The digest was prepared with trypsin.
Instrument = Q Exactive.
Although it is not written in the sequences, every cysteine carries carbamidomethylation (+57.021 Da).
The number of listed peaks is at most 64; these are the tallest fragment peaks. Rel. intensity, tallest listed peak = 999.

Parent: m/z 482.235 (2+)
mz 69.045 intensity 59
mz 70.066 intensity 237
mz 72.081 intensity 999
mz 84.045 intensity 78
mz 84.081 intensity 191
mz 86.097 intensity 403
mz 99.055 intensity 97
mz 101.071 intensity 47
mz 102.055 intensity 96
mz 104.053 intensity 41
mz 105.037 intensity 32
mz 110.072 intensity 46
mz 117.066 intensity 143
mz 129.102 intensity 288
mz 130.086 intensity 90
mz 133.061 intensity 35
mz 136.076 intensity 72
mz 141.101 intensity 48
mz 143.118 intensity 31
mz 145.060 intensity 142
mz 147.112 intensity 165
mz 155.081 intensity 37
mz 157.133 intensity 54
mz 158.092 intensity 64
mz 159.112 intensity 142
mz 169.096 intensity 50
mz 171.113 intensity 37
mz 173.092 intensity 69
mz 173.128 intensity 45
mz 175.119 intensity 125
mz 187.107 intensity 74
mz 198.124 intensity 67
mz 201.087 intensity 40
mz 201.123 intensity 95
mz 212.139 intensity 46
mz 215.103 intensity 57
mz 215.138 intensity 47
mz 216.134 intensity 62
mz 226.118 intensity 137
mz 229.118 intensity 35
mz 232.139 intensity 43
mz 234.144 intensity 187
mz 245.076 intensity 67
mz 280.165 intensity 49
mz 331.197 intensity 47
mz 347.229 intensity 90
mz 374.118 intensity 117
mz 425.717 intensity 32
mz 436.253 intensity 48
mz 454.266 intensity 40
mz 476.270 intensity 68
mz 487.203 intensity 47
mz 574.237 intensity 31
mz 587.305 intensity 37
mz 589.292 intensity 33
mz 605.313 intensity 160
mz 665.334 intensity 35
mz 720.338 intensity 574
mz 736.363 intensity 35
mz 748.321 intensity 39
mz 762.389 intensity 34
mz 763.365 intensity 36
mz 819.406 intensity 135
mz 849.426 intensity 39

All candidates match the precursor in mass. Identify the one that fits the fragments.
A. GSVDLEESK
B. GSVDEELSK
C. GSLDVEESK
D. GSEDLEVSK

GSVDEELSK (B). Matched ions (b and y): 6 for A, 8 for B, 4 for C and 4 for D.

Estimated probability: 99%
Peak labels: V immonium 72.081; y(6) 720.338; L/I immonium 86.097; y(1)-H2O 129.102; K-NH3 immonium 84.081; y(2) 234.144; y(1) 147.112; y(5) 605.313; a(2) 117.066; b(2) 145.060; internal-SV-CO 159.112; b(3)-H2O 226.118; y(7) 819.406; internal-DEE 374.118; E immonium 102.055; internal-LS 201.123; y(1)-NH3 130.086; y(3) 347.229; E-H2O immonium 84.045; internal-SV 187.107; y(4) 476.270; internal-DE 245.076; a(3) 216.134; internal-VD 215.103; internal-SV-H2O 169.096; internal-DEEL 487.203; internal-LS-CO 173.128; y(5)-H2O 587.305